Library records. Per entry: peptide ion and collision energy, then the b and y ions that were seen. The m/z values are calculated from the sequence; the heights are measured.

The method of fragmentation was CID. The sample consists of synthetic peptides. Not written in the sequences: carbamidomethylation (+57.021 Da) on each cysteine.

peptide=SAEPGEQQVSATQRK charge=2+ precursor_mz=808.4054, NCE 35
288.119=0.3 [b3];
303.214=0.5 [y2];
385.172=0.1 [b4];
395.233=0.4 [y7^2];
431.272=1.1 [y3];
442.193=0.2 [b5];
459.262=0.1 [y8^2];
523.291=1.8 [y9^2];
532.320=3.2 [y4];
571.236=0.9 [b6];
587.812=1.0 [y10^2];
603.357=2.9 [y5];
616.323=0.9 [y11^2];
664.849=100.0 [y12^2];
690.389=11.7 [y6];
699.294=1.0 [b7];
729.371=5.9 [y13^2];
735.353=1.5 [b14^2];
764.889=0.9 [y14^2];
789.458=4.9 [y7];
827.353=0.8 [b8];
917.516=4.6 [y8];
926.421=3.0 [b9];
1013.453=0.6 [b10];
1045.575=6.0 [y9];
1084.491=0.7 [b11];
1174.617=0.9 [y10];
1185.538=0.3 [b12];
1231.639=1.4 [y11];
1313.597=0.2 [b13];
1328.692=4.9 [y12];
1457.734=0.1 [y13];
1469.698=0.5 [b14]

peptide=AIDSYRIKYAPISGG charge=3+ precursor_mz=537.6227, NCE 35
185.128=3.6 [b2];
220.093=9.3 [y3];
300.155=0.9 [b3];
333.177=0.2 [y4];
353.680=0.3 [b6^2];
387.187=0.4 [b4];
410.222=0.3 [b7^2];
430.230=5.8 [y5];
453.258=0.4 [y9^2];
474.269=0.9 [b8^2];
501.267=8.3 [y6];
531.309=0.2 [y10^2];
550.251=0.2 [b5];
555.801=0.6 [b9^2];
591.319=14.4 [b10^2];
612.840=0.8 [y11^2];
639.846=1.5 [b11^2];
656.356=2.6 [y12^2];
664.330=0.6 [y7];
696.388=100.0 [b12^2];
706.352=1.7 [b6];
713.870=28.6 [y13^2];
739.904=78.0 [b13^2];
768.414=6.2 [b14^2];
770.412=0.8 [y14^2];
792.425=0.1 [y8];
819.436=1.8 [b7];
905.509=0.1 [y9];
947.531=0.7 [b8];
1110.594=0.1 [b9];
1181.631=0.1 [b10];
1278.684=0.1 [b11]

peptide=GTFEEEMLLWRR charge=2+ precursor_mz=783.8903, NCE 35
306.145=1.8 [b3];
331.220=5.6 [y2];
435.187=4.4 [b4];
437.758=55.9 [y6^2];
502.279=66.7 [y7^2];
517.299=12.9 [y3];
564.230=7.3 [b5];
566.800=100.0 [y8^2];
630.383=17.4 [y4];
631.322=19.9 [y9^2];
693.273=10.7 [b6];
696.834=6.8 [b11^2];
704.856=17.0 [y10^2];
743.468=31.5 [y5];
755.380=23.5 [y11^2];
824.313=9.5 [b7];
874.508=32.5 [y6];
937.397=13.9 [b8];
1003.551=5.2 [y7];
1050.481=12.1 [b9];
1132.593=5.6 [y8];
1236.561=3.5 [b10];
1261.636=4.1 [y9];
1392.662=65.1 [b11]

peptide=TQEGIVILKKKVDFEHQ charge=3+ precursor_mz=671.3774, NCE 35
207.093=0.3 [y3^2];
230.114=15.1 [b2];
284.135=5.5 [y2];
338.140=1.0 [y5^2];
359.156=7.3 [b3];
413.178=2.3 [y3];
416.178=2.2 [b4];
451.722=3.8 [y7^2];
515.769=5.9 [y8^2];
529.262=4.7 [b5];
560.246=18.0 [y4];
579.817=7.6 [y9^2];
619.895=9.4 [b11^2];
628.330=14.8 [b6];
636.359=20.1 [y10^2];
675.273=2.6 [y5];
692.901=12.9 [y11^2];
726.943=9.6 [b13^2];
741.414=3.1 [b7];
742.435=45.3 [y12^2];
774.342=11.4 [y6];
798.977=4.5 [y13^2];
800.477=6.3 [b14^2];
827.488=100.0 [y14^2];
854.498=2.4 [b8];
864.998=14.0 [b15^2];
902.437=7.7 [y7];
956.039=2.0 [y16^2];
982.593=2.0 [b9];
1030.532=4.3 [y8];
1110.688=2.6 [b10];
1158.627=1.3 [y9];
1238.783=0.2 [b11];
1271.711=1.0 [y10];
1337.851=0.3 [b12];
1384.795=0.2 [y11];
1452.878=0.1 [b13];
1483.863=0.2 [y12]

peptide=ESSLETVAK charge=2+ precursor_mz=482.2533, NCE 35
147.113=7.9 [y1];
217.082=1.9 [b2];
218.150=22.4 [y2];
274.158=0.3 [y5^2];
304.114=1.4 [b3];
317.218=12.4 [y3];
330.700=4.9 [y6^2];
374.216=11.3 [y7^2];
417.198=3.1 [b4];
418.266=100.0 [y4];
546.241=1.6 [b5];
547.309=79.2 [y5];
647.288=0.3 [b6];
660.393=17.3 [y6];
746.357=1.4 [b7];
747.425=11.9 [y7];
817.394=1.3 [b8];
834.457=1.0 [y8]

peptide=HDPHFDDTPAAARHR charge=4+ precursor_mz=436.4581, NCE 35
127.050=0.1 [b2^2];
156.765=0.1 [y3^3];
175.119=1.5 [y1];
180.444=0.3 [y4^3];
204.123=0.1 [y5^3];
212.096=0.1 [b5^3];
234.643=0.2 [y3^2];
244.106=2.8 [b4^2];
250.438=0.2 [b6^3];
253.093=30.3 [b2];
260.153=0.1 [y7^3];
270.162=0.1 [y4^2];
293.835=0.1 [y8^3];
305.680=0.2 [y5^2];
312.178=0.3 [y2];
317.640=1.6 [b5^2];
322.463=0.3 [b8^3];
332.177=0.3 [y9^3];
341.199=0.3 [y6^2];
350.146=0.2 [b3];
354.814=0.1 [b9^3];
370.520=0.2 [y10^3];
375.154=1.3 [b6^2];
378.493=49.8 [b10^3];
389.725=2.0 [y7^2];
402.172=2.8 [b11^3];
419.543=3.1 [y11^3];
425.851=0.9 [b12^3];
440.249=1.4 [y8^2];
465.229=6.3 [y12^3];
477.885=0.4 [b13^3];
483.191=1.4 [b8^2];
487.205=3.1 [b4];
497.580=100.0 [y13^3];
497.762=100.0 [y9^2];
523.571=1.6 [b14^3];
535.922=0.9 [y14^3];
539.316=1.2 [y4];
555.276=5.8 [y10^2];
567.236=24.5 [b10^2];
602.755=0.4 [b11^2];
610.353=0.3 [y5];
628.810=14.9 [y11^2];
634.273=0.1 [b5];
681.390=0.1 [y6];
697.340=0.4 [y12^2];
716.324=0.3 [b13^2];
745.866=0.1 [y13^2];
749.300=0.1 [b6];
803.379=0.1 [y14^2];
864.327=0.1 [b7];
965.375=0.1 [b8];
994.518=0.1 [y9]

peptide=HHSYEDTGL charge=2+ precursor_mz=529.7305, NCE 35
189.123=15.9 [y2];
263.114=0.2 [b4^2];
275.125=12.3 [b2];
290.171=14.8 [y3];
327.635=2.7 [b5^2];
362.157=2.3 [b3];
385.149=8.1 [b6^2];
405.198=9.1 [y4];
435.672=53.5 [b7^2];
461.201=0.3 [y8^2];
464.183=100.0 [b8^2];
525.220=0.1 [b4];
534.241=0.5 [y5];
654.263=22.5 [b5];
697.304=2.6 [y6];
769.290=30.6 [b6];
784.336=3.4 [y7];
870.338=35.3 [b7];
921.395=0.2 [y8];
927.359=27.5 [b8]

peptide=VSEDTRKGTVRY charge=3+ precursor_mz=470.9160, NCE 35
182.081=3.0 [y1];
187.108=9.4 [b2];
269.653=0.5 [y4^2];
298.164=4.1 [y5^2];
316.150=1.3 [b3];
338.182=2.0 [y2];
362.211=1.1 [y6^2];
431.177=5.8 [b4];
437.225=1.7 [b8^2];
437.251=1.7 [y3];
440.262=1.4 [y7^2];
487.749=0.3 [b9^2];
490.785=33.3 [y8^2];
537.283=0.7 [b10^2];
538.298=1.4 [y4];
548.299=24.3 [y9^2];
595.320=7.8 [y5];
612.820=74.9 [y10^2];
615.333=2.0 [b11^2];
656.336=100.0 [y11^2];
688.326=0.6 [b6];
723.415=1.0 [y6];
816.421=0.5 [b7];
873.442=0.1 [b8];
974.490=0.1 [b9]

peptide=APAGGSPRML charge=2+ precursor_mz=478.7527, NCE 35
169.097=10.3 [b2];
240.134=7.2 [b3];
263.142=0.7 [y2];
297.156=4.6 [b4];
302.168=0.1 [y5^2];
330.679=0.7 [y6^2];
347.685=1.6 [b8^2];
354.177=3.2 [b5];
359.189=0.4 [y7^2];
394.708=4.1 [y8^2];
413.205=10.5 [b9^2];
419.243=0.8 [y3];
441.209=5.2 [b6];
443.234=100.0 [y9^2];
516.296=18.9 [y4];
538.262=0.2 [b7];
603.328=6.2 [y5];
660.350=14.8 [y6];
694.363=0.9 [b8];
717.371=30.9 [y7];
788.408=35.8 [y8];
825.404=1.5 [b9];
885.461=0.8 [y9]

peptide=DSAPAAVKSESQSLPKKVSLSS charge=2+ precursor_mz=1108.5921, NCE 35
371.156=0.5 [b4];
393.198=0.4 [y4];
442.193=0.8 [b5];
492.266=0.6 [y5];
513.230=3.4 [b6];
522.254=0.9 [b11^2];
586.283=0.3 [b12^2];
587.346=0.1 [y11^2];
612.299=7.8 [b7];
620.361=11.9 [y6];
686.341=0.3 [b14^2];
695.383=0.6 [y13^2];
738.899=0.9 [y14^2];
740.394=15.6 [b8];
748.456=2.2 [y7];
798.915=0.8 [b16^2];
802.946=3.3 [y15^2];
827.426=8.3 [b9];
845.509=65.0 [y8];
852.481=4.7 [y16^2];
862.963=19.2 [b17^2];
887.999=7.1 [y17^2];
912.497=36.2 [b18^2];
923.518=2.2 [y18^2];
956.013=21.4 [b19^2];
956.468=21.4 [b10];
958.593=8.9 [y9];
972.044=48.1 [y19^2];
1007.563=12.9 [y20^2];
1012.555=32.0 [b20^2];
1043.500=5.6 [b11];
1045.625=12.5 [y10];
1051.079=100.0 [y21^2];
1056.071=49.0 [b21^2];
1171.559=5.1 [b12];
1173.684=2.2 [y11];
1258.591=3.4 [b13];
1260.716=16.0 [y12];
1371.675=31.8 [b14];
1389.758=5.4 [y13];
1468.728=1.4 [b15];
1476.790=25.2 [y14];
1596.823=6.1 [b16];
1604.885=16.6 [y15];
1703.954=5.8 [y16];
1724.918=1.6 [b17];
1774.991=2.5 [y17];
1823.986=0.3 [b18];
1846.028=0.7 [y18];
1943.081=0.7 [y19]

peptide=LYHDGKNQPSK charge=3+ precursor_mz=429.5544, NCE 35
147.113=2.0 [y1];
166.102=0.5 [y3^2];
234.145=1.5 [y2];
277.155=5.6 [b2];
293.635=0.7 [b5^2];
331.198=7.8 [y3];
351.201=100.0 [y6^2];
357.682=3.1 [b6^2];
379.711=24.5 [y7^2];
414.214=7.2 [b3];
414.704=7.2 [b7^2];
437.225=4.8 [y8^2];
459.256=0.9 [y4];
478.733=2.5 [b8^2];
505.754=72.1 [y9^2];
527.259=2.0 [b9^2];
529.241=12.0 [b4];
570.775=2.9 [b10^2];
573.299=7.0 [y5];
587.286=17.3 [y10^2];
701.394=0.9 [y6];
714.357=1.1 [b6];
758.416=0.5 [y7];
828.400=0.4 [b7];
873.442=1.4 [y8]